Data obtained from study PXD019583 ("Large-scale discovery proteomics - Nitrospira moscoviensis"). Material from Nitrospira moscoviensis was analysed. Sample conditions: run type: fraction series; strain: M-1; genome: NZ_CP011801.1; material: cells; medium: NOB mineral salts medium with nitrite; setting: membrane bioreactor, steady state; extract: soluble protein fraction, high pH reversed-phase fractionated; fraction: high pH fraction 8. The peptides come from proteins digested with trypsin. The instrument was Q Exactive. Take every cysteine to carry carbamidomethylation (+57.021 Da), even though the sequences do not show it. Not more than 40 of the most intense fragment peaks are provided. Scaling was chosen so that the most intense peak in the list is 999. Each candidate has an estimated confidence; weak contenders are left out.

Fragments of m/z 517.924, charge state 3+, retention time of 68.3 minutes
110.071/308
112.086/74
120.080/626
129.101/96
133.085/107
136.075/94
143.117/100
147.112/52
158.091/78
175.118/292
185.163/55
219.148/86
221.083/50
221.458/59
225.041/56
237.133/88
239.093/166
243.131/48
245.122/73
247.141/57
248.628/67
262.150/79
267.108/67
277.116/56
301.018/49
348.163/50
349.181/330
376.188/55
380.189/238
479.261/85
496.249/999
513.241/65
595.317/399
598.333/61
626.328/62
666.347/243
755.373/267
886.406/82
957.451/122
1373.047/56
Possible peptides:
* LEHVFEMAVFSSR	99%
PTMs: none
Source protein: UPF0114 protein NITMOv2_0509 (NITMOv2_0509, A0A0K2G7P5)
Residues: 24-36
Species: Nitrospira moscoviensis
Marked peaks:
110.071  immonium H
112.086  immonium R-NH3
120.080  immonium F
158.091  y1-NH3
175.118  y1
219.148  internal-VF-CO
237.133  internal-HV
243.131  b2
245.122  y2-NH3
247.141  internal-VF
248.628  y4++
262.150  y2
267.108  internal-EH
277.116  internal-FE
349.181  y3
376.188  internal-VFE
380.189  b3
479.261  b4
496.249  y4
513.241  internal-EHVF
595.317  y5
598.333  a5
626.328  b5
666.347  y6
755.373  b6
886.406  b7
957.451  b8